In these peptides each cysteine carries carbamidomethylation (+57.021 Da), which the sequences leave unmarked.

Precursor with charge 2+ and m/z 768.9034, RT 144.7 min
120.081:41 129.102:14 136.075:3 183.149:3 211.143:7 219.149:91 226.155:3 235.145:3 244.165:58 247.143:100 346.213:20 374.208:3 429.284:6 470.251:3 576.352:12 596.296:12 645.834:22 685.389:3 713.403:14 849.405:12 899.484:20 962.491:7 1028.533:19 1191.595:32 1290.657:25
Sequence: FVVYEWHFGKPK
Probability: 99%
Modified residues: none
Molecular formula: C78H105N17O16
Theoretical neutral mass: 1535.7925 Da
Explained intensity: 93%
Bond coverage: 8 of 11
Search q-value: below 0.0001
Stretches of unproven order: F1-V2, G9-K10, P11-K12
Fragment matches:
m/z 120.081: Imm-F
m/z 129.102: y1-H2O
m/z 136.075: Imm-Y
m/z 219.149: a2
m/z 226.155: y2-H2O
m/z 244.165: y2
m/z 247.143: b2
m/z 346.213: b3
m/z 429.284: y4
m/z 470.251: int. HFGK
m/z 576.352: y5
m/z 596.296: y9^2+
m/z 645.834: y10^2+
m/z 713.403: y6
m/z 899.484: y7
m/z 1028.533: y8
m/z 1191.595: y9
m/z 1290.657: y10

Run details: Organism of origin: Pseudomonas putida KT2440. The sample: strain: PaW85 (KT2440 isogenic); material: whole cells; genotype: wild type; medium: M9 glucose + casamino acids; time: mid-log phase. Enzymatic digestion was performed using trypsin. Acquisition instrument: LTQ Orbitrap XL.